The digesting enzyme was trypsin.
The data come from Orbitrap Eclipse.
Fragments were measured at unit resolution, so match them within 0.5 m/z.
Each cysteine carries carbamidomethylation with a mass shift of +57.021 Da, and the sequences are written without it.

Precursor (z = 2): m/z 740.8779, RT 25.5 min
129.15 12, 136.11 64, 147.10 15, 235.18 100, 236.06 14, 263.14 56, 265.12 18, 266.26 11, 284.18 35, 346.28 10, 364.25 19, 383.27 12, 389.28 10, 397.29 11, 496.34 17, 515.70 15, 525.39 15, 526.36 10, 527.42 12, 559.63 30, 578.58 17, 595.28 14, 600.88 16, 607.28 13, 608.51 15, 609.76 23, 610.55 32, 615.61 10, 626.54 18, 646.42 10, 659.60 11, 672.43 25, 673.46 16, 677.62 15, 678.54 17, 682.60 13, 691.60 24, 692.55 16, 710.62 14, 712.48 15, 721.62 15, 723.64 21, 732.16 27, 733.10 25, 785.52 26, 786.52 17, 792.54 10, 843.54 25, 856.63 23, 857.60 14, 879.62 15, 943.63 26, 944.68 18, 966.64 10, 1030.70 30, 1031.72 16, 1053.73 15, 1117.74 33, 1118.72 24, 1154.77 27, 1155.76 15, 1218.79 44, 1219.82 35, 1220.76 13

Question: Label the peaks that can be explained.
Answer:
mz,ion
129.15,y1-H2O
136.11,Imm-Y
147.10,y1
235.18,a2
263.14,b2
284.18,y2
346.28,b3-H2O
364.25,b3
397.29,y3
525.39,y4
559.63,y10 2+
607.28,b6-H2O
672.43,y5
678.54,b7-H2O
691.60,y12 2+
732.16,precursor-H2O 2+
785.52,y6
786.52,y6 13C
856.63,y7
857.60,y7 13C
943.63,y8
944.68,y8 13C
1030.70,y9
1031.72,y9 13C
1117.74,y10
1118.72,y10 13C
1218.79,y11
1219.82,y11 13C

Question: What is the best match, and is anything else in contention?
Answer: VYTSSSAIM[+15.9949]QIHK [near certain, 99%]

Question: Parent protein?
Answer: Transmembrane protein (TGME49_308970, A0A125YT37), residues 273 to 285.

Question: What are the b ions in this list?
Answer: b2 and b3.

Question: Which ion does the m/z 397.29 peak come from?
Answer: Ion: y3. m/z: 397.29. Corresponds to the last 3 residues (IHK), charge 1+.